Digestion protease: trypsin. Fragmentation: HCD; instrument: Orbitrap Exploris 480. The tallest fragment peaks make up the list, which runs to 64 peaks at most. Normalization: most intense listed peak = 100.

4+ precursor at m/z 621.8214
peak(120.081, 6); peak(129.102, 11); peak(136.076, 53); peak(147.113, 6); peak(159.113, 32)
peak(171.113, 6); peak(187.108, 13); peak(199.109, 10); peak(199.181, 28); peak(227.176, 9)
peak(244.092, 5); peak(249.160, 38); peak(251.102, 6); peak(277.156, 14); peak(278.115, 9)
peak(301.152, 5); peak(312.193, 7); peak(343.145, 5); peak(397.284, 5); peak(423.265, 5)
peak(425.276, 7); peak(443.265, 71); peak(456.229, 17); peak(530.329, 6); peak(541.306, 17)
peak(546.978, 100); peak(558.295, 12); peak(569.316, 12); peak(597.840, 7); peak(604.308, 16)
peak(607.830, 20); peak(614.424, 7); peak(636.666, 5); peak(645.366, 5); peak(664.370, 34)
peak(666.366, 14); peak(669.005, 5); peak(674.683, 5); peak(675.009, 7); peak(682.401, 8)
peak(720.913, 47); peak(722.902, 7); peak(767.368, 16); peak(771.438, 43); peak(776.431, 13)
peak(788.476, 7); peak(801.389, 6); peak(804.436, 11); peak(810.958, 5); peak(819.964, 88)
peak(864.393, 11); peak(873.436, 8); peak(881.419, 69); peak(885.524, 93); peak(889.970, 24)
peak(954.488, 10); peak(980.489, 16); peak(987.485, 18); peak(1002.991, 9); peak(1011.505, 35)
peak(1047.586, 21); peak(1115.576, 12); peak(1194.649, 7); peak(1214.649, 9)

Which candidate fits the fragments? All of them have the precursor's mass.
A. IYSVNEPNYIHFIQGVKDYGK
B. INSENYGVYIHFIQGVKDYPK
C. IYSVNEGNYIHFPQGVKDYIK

C: IYSVNEGNYIHFPQGVKDYIK.

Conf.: 0.99
Fragment annotation:
120.081  Imm-F
129.102  y1-H2O
136.076  Imm-Y
147.113  y1
249.160  a2
277.156  b2
301.152  internal-SVN
423.265  y3
597.840  y10²⁺
636.666  y16³⁺
666.366  y11²⁺
674.683  y17³⁺
722.902  y12²⁺
804.436  y13²⁺
889.970  y15²⁺
954.488  y16²⁺
1002.991  y17-NH3²⁺
1011.505  y17²⁺
1047.586  y9
1194.649  y10
Probably mixed in: LIPTLLVKNNNDEILR, charge 3, m/z 622.37; its peaks: b2 227.176, b4 425.276, y4 530.329, y8 987.485, y10 1214.649